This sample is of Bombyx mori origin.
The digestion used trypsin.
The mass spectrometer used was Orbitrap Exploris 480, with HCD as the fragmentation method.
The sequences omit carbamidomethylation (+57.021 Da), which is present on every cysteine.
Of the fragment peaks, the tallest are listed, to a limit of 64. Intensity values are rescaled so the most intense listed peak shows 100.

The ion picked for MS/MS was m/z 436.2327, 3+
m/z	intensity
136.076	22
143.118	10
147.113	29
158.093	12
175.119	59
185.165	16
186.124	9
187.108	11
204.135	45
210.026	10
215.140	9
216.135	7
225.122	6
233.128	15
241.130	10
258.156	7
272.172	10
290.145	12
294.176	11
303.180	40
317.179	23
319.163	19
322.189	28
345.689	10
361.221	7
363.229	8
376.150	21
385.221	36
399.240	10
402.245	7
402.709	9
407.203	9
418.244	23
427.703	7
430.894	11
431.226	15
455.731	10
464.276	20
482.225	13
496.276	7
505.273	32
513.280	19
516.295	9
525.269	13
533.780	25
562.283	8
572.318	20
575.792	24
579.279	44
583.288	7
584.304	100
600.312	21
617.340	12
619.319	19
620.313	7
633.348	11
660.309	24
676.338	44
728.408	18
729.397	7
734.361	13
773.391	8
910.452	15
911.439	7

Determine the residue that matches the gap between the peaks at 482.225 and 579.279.
The step is 97.054; proline (P) has residue mass 97.053 and matches it.

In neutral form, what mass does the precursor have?
First m/z − 1.00728, then × 3: 1305.676 Da.

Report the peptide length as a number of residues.
11 residues long.

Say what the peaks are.
y(1) = 147.113; y(2) = 204.135; y(3) = 319.163; y(4) = 482.225; y(5) = 579.279; y(5)^2+ = 290.145; y(10)^2+ = 575.792; b(3) = 385.221; b(4) = 513.280; b(5) = 600.312; b(6) = 728.408; y(2)-H2O = 186.124; y(2)-NH3 = 187.108; b(5)-NH3 = 583.288; a(5) = 572.318; internal-PYD = 376.150; Y immonium = 136.076

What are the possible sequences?
1) RIDQSKPYDGK: 99%

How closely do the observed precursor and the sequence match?
The error is +6.5 ppm relative to the theoretical m/z of 436.2298.

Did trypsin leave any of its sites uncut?
The chain stayed uncut after R1, which makes 1.